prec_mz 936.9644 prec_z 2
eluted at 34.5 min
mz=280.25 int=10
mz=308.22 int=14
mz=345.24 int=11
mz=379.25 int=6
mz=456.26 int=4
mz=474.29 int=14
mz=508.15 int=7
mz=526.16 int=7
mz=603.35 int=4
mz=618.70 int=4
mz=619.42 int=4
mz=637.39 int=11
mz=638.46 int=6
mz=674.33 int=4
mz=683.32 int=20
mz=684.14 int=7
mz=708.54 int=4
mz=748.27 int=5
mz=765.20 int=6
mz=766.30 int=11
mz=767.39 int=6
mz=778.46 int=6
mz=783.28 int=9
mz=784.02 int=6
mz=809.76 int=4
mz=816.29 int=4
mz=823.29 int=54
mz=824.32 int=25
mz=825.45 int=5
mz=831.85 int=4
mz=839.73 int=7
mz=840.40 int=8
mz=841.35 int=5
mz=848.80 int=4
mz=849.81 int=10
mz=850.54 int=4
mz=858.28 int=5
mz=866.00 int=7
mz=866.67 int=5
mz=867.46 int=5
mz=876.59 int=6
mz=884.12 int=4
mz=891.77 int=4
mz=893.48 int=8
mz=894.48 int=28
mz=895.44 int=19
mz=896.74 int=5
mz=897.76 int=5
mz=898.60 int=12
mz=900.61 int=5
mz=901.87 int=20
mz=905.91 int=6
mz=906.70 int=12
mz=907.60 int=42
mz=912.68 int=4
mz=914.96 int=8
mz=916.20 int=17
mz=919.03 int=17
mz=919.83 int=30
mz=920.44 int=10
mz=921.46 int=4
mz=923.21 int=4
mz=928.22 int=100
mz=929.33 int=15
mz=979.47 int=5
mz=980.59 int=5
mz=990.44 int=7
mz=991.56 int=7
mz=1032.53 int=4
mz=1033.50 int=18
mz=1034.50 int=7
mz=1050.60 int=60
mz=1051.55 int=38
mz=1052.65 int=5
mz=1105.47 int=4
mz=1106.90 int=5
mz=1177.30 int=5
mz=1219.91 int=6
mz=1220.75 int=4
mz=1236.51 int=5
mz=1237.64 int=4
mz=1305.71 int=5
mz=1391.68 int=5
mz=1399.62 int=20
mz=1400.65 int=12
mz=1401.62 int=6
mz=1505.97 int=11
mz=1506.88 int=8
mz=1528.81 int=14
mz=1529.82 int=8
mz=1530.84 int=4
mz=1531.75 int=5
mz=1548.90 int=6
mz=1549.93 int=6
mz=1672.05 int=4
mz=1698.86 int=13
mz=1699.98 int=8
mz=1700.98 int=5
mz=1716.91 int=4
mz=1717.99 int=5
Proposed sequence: H[Carbamidomethyl]IAEEADRKYEEVAR
Confidence: possible, 55%
Competing matches: [Carbamidomethyl]-HIAEEADRKYEEVAR, unlikely, 35%
Too few site-determining ions to place the modification firmly.
Neutral mass: 1871.914 Da
Peaks accounted for, assuming the first: {"280.25": "a2", "308.22": "b2", "345.24": "y3", "379.25": "b3", "456.26": "y4-H2O", "474.29": "y4", "508.15": "b4", "603.35": "y5", "637.39": "b5", "638.46": "b5 M+1", "683.32": "y11++", "766.30": "y6", "767.39": "y6 M+1", "783.28": "y13++", "823.29": "b7", "824.32": "b7 M+1", "894.48": "y7", "895.44": "y7 M+1", "928.22": "precursor-H2O++", "979.47": "b8", "1032.53": "y8-H2O", "1033.50": "y8-NH3", "1034.50": "y8-NH3 M+1", "1050.60": "y8", "1051.55": "y8 M+1", "1399.62": "b11", "1400.65": "b11 M+1", "1528.81": "b12", "1529.82": "b12 M+1", "1698.86": "b14", "1699.98": "b14 M+1"}

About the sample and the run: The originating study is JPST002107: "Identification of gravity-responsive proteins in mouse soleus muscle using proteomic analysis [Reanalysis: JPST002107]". Sample species: Mus musculus. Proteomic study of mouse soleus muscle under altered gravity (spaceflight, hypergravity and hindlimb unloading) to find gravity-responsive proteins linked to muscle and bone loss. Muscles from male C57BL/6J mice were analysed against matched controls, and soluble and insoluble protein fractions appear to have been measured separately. Experimental condition: strain: C57BL/6J; material: soleus muscle; treatment: hindlimb unloading. The protein sample was treated with trypsin for digestion. These spectra were measured on LTQ Orbitrap Elite. Fragment m/z values are accurate only to about 0.5.